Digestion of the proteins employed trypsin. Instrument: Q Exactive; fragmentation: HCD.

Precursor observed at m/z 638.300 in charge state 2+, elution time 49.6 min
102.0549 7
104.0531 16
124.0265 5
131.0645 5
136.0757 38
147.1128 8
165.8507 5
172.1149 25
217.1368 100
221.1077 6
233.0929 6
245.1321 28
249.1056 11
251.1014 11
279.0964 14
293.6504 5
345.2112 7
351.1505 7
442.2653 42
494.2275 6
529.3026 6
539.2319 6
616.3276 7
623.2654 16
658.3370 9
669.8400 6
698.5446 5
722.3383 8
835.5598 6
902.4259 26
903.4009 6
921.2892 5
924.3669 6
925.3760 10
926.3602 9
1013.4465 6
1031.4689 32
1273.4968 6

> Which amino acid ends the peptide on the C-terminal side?
Lysine (K).

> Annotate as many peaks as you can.
147.1128 → y1 +K
345.2112 → y3 +PT
442.2653 → y4 +P
529.3026 → y5 +S
616.3276 → y6 +S
902.4259 → y9 +GND
1031.4689 → y10 +E
245.1321 → b2 +MI
1013.4465 → y10-18
217.1368 → a2
102.0549 → immonium E
104.0531 → immonium M

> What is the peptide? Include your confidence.
MIEGNDSSPPTK (very high, 99%)

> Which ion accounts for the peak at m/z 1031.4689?
At m/z 1031.4689: y10, corresponding to the last 10 residues (EGNDSSPPTK), charge 1+.

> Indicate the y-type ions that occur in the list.
y1, y3, y4, y5, y6, y9 and y10.